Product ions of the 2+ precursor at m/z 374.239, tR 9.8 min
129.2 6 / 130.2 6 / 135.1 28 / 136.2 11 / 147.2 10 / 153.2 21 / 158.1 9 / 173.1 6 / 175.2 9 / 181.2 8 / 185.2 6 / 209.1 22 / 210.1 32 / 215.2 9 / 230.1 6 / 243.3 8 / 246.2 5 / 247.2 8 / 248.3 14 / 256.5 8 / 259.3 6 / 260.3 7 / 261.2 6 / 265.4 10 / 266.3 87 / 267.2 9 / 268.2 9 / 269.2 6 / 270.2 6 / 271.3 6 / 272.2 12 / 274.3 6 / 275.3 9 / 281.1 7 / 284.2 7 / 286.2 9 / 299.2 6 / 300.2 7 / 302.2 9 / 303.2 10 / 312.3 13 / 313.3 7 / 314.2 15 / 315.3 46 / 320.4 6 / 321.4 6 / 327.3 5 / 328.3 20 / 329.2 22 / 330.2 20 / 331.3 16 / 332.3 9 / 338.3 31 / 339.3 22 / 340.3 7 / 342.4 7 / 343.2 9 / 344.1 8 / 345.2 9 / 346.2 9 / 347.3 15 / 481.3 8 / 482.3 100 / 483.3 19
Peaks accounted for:
153.2: y1
266.3: y2
286.2: b3
482.3: b5
135.1: y1-H2O
248.3: y2-H2O
347.3: y3-H2O
483.3: b5 13C
Top hit: IDGPVIK(+6.02)
Reliability: probable
Elemental formula: C28[13C]6H60N8O10
Theoretical neutral mass: 746.4634 Da
Intensity explained: 33%
Backbone bonds with an ion: 3 of 6
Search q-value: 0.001
Protein: GTPase-activating protein BEM2/IPL2 (BEM2, P39960)
Observed mass: 746.463 Da
Residues the ladder does not order: I1-G3, P4-V5

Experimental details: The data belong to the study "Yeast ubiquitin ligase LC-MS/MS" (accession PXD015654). Species sampled: Saccharomyces cerevisiae. Conditions of this sample: material: cells; medium: synthetic complete medium (SILAC light/heavy); time: early logarithmic phase. Protein cleavage by trypsin. Recorded with CID fragmentation (instrument: LTQ Orbitrap Velos). MS2 resolution: low (0.5 m/z tolerance).